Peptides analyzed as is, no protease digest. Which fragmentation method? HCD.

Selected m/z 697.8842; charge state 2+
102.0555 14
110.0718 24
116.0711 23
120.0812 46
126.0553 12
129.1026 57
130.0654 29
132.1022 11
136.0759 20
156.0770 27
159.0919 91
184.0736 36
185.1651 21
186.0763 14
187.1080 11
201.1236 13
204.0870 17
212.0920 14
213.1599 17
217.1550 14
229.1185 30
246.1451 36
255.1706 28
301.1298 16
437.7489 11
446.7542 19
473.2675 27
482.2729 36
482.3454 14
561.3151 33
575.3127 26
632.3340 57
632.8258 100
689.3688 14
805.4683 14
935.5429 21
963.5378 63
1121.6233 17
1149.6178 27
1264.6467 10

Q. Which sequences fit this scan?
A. VLIRHGESAWNL [99%]

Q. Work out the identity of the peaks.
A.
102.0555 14 imm(E)
110.0718 24 imm(H)
116.0711 23 n/a
120.0812 46 n/a
126.0553 12 n/a
129.1026 57 n/a
130.0654 29 n/a
132.1022 11 y1
136.0759 20 n/a
156.0770 27 n/a
159.0919 91 imm(W)
184.0736 36 n/a
185.1651 21 a2
186.0763 14 n/a
187.1080 11 n/a
201.1236 13 n/a
204.0870 17 n/a
212.0920 14 n/a
213.1599 17 b2
217.1550 14 n/a
229.1185 30 y2-NH3
246.1451 36 y2
255.1706 28 n/a
301.1298 16 int. WN
437.7489 11 b8-H2O^2
446.7542 19 b8^2
473.2675 27 b9-H2O^2
482.2729 36 b9^2
482.3454 14 b4
561.3151 33 n/a
575.3127 26 b10^2
632.3340 57 b11^2
632.8258 100 n/a
689.3688 14 p-NH3^2
805.4683 14 b7
935.5429 21 a9
963.5378 63 b9
1121.6233 17 a10
1149.6178 27 b10
1264.6467 10 n/a